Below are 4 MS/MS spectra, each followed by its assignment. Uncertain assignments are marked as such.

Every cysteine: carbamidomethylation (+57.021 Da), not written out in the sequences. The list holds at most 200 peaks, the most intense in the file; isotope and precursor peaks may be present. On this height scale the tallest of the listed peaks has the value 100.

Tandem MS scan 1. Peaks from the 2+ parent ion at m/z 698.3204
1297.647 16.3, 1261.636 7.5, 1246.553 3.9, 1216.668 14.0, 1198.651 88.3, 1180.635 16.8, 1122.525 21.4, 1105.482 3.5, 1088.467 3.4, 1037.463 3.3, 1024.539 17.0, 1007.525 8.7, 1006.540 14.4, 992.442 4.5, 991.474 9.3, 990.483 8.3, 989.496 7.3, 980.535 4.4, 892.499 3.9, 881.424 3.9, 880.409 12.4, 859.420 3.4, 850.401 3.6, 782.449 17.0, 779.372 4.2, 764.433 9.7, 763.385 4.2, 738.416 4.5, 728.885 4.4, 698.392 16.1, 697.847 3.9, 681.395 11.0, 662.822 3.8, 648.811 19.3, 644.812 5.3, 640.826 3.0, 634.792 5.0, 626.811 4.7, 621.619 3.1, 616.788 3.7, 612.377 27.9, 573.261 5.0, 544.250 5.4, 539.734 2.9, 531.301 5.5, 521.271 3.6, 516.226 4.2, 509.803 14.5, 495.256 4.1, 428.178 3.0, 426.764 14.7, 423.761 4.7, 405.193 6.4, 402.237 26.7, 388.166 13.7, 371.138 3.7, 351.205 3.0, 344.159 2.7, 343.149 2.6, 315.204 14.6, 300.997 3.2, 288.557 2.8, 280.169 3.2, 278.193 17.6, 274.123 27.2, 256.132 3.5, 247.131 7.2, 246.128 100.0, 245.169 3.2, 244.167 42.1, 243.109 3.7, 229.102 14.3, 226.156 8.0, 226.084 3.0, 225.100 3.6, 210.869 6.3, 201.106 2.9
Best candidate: CLNQTS[+79.9663]PISAPK
Confidence in the match: 99%
Share of listed intensity explained: 44%
From protein: BRD4-interacting chromatin-remodeling complex-associated protein-like (BICRAL, Q6AI39)
Protein positions: 618-629
Species: Homo sapiens
Assignments: 226.156 -> y2-H2O, 243.109 -> internal NQ, 244.167 -> y2, 245.169 -> y2 13C, 246.128 -> a2, 247.131 -> a2 13C, 256.132 -> internal SAP, 274.123 -> b2, 315.204 -> y3, 344.159 -> internal NQT, 371.138 -> b3-NH3, 388.166 -> b3, 402.237 -> y4, 516.226 -> b4, 612.377 -> y6, 681.395 -> y7-H3PO4, 779.372 -> y7, 782.449 -> y8-H3PO4, 1024.539 -> y10-H3PO4, 1122.525 -> y10

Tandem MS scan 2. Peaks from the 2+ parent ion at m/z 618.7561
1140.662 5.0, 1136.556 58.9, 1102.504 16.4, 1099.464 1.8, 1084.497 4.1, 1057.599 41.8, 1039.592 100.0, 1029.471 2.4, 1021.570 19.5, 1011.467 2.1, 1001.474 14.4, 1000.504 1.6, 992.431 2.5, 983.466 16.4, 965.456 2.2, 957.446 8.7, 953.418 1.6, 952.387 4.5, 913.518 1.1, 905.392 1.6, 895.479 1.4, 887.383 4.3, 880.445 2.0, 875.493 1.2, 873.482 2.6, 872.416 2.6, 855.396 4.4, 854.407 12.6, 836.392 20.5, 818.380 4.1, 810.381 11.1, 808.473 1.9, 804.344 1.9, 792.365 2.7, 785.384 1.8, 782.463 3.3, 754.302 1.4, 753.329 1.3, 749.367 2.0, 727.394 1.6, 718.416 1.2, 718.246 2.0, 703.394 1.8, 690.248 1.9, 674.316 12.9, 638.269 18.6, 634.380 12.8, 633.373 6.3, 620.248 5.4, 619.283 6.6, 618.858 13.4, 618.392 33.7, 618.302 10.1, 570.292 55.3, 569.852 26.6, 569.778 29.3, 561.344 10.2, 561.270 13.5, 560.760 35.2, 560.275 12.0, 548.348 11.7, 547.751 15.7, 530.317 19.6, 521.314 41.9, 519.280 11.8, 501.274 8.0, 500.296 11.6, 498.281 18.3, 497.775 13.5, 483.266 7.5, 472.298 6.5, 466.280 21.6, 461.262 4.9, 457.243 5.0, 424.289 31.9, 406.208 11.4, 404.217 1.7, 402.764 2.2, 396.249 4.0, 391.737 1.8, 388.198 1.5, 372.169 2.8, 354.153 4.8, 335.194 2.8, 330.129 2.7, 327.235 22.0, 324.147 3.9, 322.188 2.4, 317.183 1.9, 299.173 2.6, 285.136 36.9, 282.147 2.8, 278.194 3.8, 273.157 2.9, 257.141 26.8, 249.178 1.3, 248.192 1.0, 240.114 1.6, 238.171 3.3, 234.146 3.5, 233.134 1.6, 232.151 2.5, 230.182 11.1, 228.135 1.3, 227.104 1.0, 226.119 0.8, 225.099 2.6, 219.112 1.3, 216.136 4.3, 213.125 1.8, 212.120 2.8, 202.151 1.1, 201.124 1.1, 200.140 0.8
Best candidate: HFS[+79.9663]EHPSTSK
Confidence in the match: 85%
Other candidates: HFSEHPS[+79.9663]TSK, 15%
Share of listed intensity explained: 13%
From protein: 17S U2 SnRNP complex component HTATSF1 (HTATSF1, O43719)
Protein positions: 401-410
Species: Homo sapiens
Assignments, taking the likeliest candidate: 216.136 -> y2-H2O, 234.146 -> y2, 257.141 -> a2, 285.136 -> b2, 317.183 -> y3-H2O, 335.194 -> y3, 404.217 -> y4-H2O, 501.274 -> y5-H2O, 519.280 -> y5, 690.248 -> a5, 718.246 -> b5, 785.384 -> y7, 804.344 -> b7-H3PO4, 854.407 -> y8-H3PO4, 905.392 -> b8-H3PO4, 952.387 -> y8, 992.431 -> b9-H3PO4, 1001.474 -> y9-H3PO4

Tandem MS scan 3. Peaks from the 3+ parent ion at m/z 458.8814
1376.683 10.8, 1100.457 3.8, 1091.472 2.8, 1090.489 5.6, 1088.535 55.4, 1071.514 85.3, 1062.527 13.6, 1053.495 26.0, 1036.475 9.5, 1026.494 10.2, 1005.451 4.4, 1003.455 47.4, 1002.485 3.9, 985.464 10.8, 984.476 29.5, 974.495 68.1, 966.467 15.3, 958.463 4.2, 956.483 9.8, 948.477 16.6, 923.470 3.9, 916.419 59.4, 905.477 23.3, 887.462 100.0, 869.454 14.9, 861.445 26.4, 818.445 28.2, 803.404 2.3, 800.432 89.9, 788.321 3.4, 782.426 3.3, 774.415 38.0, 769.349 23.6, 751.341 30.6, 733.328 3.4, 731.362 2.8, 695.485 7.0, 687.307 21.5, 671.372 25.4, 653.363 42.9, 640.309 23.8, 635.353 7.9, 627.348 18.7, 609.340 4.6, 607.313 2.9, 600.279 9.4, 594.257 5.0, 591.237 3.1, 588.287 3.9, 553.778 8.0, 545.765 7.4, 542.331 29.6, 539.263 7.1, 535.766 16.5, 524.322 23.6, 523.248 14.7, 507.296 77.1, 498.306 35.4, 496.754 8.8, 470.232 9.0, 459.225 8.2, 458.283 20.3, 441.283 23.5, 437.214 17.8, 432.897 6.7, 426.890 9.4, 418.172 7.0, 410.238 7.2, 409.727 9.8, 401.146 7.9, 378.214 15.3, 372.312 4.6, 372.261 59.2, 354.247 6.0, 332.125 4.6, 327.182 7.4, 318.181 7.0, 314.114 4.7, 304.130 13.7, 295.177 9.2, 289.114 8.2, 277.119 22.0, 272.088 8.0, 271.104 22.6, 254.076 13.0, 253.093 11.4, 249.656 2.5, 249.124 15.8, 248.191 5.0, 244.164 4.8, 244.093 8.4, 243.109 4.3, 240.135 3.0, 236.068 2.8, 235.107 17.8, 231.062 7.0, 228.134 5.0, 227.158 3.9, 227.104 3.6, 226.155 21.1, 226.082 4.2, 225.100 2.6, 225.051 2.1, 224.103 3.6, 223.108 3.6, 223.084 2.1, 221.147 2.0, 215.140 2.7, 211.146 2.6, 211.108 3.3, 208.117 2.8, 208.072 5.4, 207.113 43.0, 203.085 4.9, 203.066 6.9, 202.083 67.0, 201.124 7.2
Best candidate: GLNSSFETS[+79.9663]PKK
Confidence in the match: 99%
Share of listed intensity explained: 24%
From protein: Serine/threonine-protein kinase VRK3 (VRK3, Q8IV63)
Protein positions: 51-62
Species: Homo sapiens
Assignments: 221.147 -> y4-H3PO4++, 271.104 -> internal NSS-H2O, 289.114 -> internal NSS, 372.261 -> y3, 409.727 -> y7-H3PO4++, 441.283 -> y4-H3PO4, 496.754 -> y9-H3PO4++, 539.263 -> y4, 542.331 -> y5-H3PO4, 553.778 -> y10-H3PO4++, 588.287 -> b6-H2O, 594.257 -> y10-NH3++, 640.309 -> y5, 671.372 -> y6-H3PO4, 751.341 -> y6-H2O, 769.349 -> y6, 818.445 -> y7-H3PO4, 905.477 -> y8-H3PO4, 916.419 -> y7, 1003.455 -> y8, 1090.489 -> y9

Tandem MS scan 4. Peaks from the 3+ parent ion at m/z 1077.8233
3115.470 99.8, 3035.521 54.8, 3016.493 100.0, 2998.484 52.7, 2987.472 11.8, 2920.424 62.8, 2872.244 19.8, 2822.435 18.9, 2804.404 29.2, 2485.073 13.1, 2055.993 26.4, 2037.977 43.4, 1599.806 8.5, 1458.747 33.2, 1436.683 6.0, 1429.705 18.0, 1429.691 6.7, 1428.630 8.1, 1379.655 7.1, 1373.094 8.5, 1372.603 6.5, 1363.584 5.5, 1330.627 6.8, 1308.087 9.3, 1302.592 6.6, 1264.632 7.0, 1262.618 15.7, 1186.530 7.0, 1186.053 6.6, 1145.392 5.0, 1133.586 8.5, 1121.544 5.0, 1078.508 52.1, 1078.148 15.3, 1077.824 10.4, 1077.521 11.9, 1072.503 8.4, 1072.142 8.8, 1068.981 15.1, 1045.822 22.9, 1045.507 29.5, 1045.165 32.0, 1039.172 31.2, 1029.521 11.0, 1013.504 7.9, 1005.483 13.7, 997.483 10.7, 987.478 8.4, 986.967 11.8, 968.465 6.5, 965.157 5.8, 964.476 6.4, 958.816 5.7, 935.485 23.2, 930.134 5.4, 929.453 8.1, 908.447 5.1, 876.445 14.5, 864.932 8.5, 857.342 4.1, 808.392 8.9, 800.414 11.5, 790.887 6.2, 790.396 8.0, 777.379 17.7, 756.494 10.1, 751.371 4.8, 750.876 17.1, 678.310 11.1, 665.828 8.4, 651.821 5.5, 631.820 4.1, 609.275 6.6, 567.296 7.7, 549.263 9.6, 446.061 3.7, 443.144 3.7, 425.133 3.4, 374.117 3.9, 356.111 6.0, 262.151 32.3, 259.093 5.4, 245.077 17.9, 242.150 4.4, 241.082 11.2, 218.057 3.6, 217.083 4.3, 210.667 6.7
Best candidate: GSS[+79.9663]PSIRPIQGSQGSSS[+79.9663]PVEKEVVEATDSR
Confidence in the match: 35%
Other candidates: GS[+79.9663]SPSIRPIQGSQGSSS[+79.9663]PVEKEVVEATDSR, 10%; GSS[+79.9663]PS[+79.9663]IRPIQGSQGSSSPVEKEVVEATDSR, 10%; GSS[+79.9663]PSIRPIQGSQGS[+79.9663]SSPVEKEVVEATDSR, 5%; none of these, 40%
Assignments, taking the likeliest candidate: 262.151 -> y2, 549.263 -> y5, 567.296 -> y10++, 631.820 -> y11++, 678.310 -> y6, 777.379 -> y7, 876.445 -> y8, 1005.483 -> y9, 1045.165 -> parent-H3PO4+++, 1045.507 -> parent-H3PO4+++ 13C, 1072.142 -> parent-NH3+++, 1077.824 -> parent+++, 1133.586 -> y10, 1262.618 -> y11, 1436.683 -> b28-H3PO4++, 1458.747 -> y13, 2822.435 -> y27-H3PO4, 2920.424 -> y27

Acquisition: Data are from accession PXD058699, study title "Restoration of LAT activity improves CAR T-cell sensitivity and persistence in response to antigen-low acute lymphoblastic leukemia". Biological source: Homo sapiens. Digested with trypsin. Spectra were acquired on Q Exactive HF-X. Where isotope peaks gave a fragment's charge, it was converted to its singly charged m/z.